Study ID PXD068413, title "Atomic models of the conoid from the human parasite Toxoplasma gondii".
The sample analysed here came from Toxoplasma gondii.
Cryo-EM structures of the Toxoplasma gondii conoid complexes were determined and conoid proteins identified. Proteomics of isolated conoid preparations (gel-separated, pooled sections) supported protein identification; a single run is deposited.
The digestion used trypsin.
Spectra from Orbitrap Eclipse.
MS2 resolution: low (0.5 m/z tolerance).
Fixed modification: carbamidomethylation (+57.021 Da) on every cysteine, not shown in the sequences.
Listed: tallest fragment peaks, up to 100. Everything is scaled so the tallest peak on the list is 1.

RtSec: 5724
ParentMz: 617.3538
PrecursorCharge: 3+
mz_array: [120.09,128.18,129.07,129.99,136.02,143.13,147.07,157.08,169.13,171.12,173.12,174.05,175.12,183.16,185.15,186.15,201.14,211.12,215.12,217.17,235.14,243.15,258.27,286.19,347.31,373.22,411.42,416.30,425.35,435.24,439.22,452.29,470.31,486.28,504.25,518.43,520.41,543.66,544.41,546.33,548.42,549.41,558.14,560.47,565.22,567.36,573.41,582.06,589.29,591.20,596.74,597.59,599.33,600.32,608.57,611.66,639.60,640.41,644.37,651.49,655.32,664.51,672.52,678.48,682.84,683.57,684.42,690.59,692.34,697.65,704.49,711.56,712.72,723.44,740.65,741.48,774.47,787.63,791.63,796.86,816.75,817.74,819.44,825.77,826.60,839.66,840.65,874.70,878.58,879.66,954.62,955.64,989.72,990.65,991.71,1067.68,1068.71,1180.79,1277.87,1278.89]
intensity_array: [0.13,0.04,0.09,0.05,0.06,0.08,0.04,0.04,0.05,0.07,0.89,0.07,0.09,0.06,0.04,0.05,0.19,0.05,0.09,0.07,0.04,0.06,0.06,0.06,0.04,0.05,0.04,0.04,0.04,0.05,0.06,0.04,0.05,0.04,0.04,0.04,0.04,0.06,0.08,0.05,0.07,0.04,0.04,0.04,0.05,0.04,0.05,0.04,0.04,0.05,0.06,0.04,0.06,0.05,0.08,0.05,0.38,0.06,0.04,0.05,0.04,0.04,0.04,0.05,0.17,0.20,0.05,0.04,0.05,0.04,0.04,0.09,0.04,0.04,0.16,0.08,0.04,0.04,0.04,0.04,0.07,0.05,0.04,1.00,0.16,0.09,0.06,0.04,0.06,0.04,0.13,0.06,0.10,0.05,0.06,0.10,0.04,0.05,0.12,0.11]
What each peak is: y_1 +R 175.12, y_3 +LF 435.24, y_4 +L 548.42, y_5 +Y 711.56, y_6 +K 839.66, y_7 +D 954.62, y_8 +L 1067.68, y_9 +L 1180.79, y_10 +P 1277.87, y_10++ 639.60, y_11++ +S 682.84, y_12++ +D 740.65, y_14++ +GL 825.77, b_2 +TV 201.14, b_3 +G 258.27, b_5 +LD 486.28, b_6 +S 573.41, b_2-H2O 183.16, a_2 173.12, immonium F 120.09, immonium Y 136.02, y_5 iso1 712.72, y_7 iso1 955.64, y_8 iso1 1068.71, y_10 iso1 1278.89
Ranking:
1. TVGLDSPLLDKYLLFR (0.99)
Modified residues: none
Formula: C87H140N20O24
Theoretical neutral mass: 1849.0349 Da
Matched intensity: 51%
Bonds covered: 13 of 15
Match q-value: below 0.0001
From protein: Transmembrane protein (TGME49_258860, A0A125YTH2)
Taxon: Toxoplasma gondii
Residues the ladder does not order: T1-V2, L14-F15